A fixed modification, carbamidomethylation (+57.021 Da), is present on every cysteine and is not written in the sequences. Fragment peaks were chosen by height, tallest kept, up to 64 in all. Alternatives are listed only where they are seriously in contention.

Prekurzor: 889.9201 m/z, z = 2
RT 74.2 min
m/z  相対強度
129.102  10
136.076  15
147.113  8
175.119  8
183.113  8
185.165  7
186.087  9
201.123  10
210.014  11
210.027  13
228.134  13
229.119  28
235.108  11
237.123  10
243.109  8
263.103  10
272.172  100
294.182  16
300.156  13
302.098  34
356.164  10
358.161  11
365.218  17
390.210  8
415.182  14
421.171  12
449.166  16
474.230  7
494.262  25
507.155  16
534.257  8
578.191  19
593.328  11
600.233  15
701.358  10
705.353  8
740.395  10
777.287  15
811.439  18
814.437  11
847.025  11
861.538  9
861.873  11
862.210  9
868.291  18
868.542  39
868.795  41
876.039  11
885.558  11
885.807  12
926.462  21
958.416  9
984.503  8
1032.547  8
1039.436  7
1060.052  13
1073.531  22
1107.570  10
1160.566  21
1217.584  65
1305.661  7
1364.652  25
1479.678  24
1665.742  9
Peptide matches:
1) IN[Deamidated]ADFGSFDAFVEAFK: very high, 98%
Calculated mass: 1777.8199 Da
Bond coverage: 15 of 15
Source protein: Superoxide dismutase [Fe] (sodB, P77968)
Observed mass: 1777.826 Da
Explained peaks: 1217.584 y11 | 302.098 internal N[Deamidated]AD | 229.119 b2 | 1364.652 y12 | 494.262 y4 | 1479.678 y13 | 1073.531 y9 | 1160.566 y10 | 926.462 y8 | 811.439 y7 | 365.218 y3 | 294.182 y2 | 449.166 internal N[Deamidated]ADF | 415.182 b4 | 300.156 b3 | 421.171 internal SFDA | 593.328 y5 | 740.395 y6 | 129.102 y1-H2O | 201.123 a2 | 1665.742 y15 | 147.113 y1 | 1039.436 b10

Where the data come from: This one is from Synechocystis sp. PCC 6803 substr. GT-I. The digest was prepared with trypsin. Instrument: Q Exactive HF, HCD.